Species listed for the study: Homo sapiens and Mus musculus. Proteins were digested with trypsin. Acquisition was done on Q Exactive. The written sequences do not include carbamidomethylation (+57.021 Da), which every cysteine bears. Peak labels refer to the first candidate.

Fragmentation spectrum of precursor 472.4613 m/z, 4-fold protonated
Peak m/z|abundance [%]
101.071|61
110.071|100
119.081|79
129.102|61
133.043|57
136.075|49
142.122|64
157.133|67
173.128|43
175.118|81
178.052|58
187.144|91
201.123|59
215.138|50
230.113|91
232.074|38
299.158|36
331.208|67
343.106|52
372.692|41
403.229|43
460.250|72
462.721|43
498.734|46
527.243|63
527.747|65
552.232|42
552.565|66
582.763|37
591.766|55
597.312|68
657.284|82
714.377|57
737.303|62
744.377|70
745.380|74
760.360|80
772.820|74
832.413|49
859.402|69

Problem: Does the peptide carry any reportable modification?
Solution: Nope.

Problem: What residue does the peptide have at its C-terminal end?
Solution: R, that is, arginine.

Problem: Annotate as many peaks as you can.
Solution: 101.071 [imm. Q], 110.071 [imm. H], 133.043 [imm. C(cam)], 175.118 [y1], 187.144 [a2], 215.138 [b2], 230.113 [int TQ], 232.074 [int AC], 299.158 [y5++], 331.208 [y3], 372.692 [y6++], 460.250 [y4], 498.734 [y8++], 527.243 [y9++], 527.747 [y9++ isotope], 582.763 [y10-H2O++], 591.766 [y10++], 597.312 [y5], 657.284 [y11++], 737.303 [y12++], 744.377 [y6], 772.820 [y13++], 859.402 [y7]

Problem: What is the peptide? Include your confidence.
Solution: ITQACMEGHDFHEGVR
How sure: 0.99
Lower-ranked matches: -

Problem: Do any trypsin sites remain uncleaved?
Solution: Zero.